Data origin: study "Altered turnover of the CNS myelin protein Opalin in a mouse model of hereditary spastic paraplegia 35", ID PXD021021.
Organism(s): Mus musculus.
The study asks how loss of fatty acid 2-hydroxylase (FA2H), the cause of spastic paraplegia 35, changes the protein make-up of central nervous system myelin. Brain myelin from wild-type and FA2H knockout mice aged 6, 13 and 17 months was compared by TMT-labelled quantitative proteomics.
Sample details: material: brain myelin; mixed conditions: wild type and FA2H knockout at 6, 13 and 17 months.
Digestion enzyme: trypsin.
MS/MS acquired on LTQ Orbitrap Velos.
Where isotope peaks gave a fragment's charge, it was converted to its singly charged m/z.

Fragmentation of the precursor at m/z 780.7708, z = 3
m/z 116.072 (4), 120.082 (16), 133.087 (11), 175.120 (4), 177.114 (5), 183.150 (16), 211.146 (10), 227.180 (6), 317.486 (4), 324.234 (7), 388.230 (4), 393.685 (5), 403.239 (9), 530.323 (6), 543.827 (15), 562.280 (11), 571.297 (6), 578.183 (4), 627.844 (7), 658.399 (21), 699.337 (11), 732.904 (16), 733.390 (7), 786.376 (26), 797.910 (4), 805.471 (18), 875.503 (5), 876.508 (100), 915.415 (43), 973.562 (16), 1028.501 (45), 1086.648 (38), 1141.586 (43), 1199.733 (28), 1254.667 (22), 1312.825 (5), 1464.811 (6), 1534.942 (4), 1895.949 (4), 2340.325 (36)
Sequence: [TMT6plex]-LSVEFAPIILLESHC[Propionamide]AAAR (confidence 99%)
Modifications: a TMT 6/10/11-plex tag on the N-terminus and propionamide on C15
Formula: C103[13C]4H175N26[15N]O29S
Calculated mass: 2339.2874 Da
Precursor error: +1.3 ppm
Backbone bonds with an ion: 13 of 18
Organism: Mus musculus
Observed mass: 2339.291 Da
Order not shown by the fragments: L1-E4
Fragment assignments: immonium F at 120.082 | y1 at 175.120 | int(PI-CO) at 183.150 | int(PI) at 211.146 | y4 at 388.230 | y5 at 562.280 | y10++ at 571.297 | y11++ at 627.844 | b4 at 658.399 | y6 at 699.337 | y13++ at 732.904 | y7 at 786.376 | b5 at 805.471 | b6 at 876.508 | y8 at 915.415 | b7 at 973.562 | y9 at 1028.501 | b8 at 1086.648 | y10 at 1141.586 | b9 at 1199.733 | y11 at 1254.667 | b10 at 1312.825 | y13 at 1464.811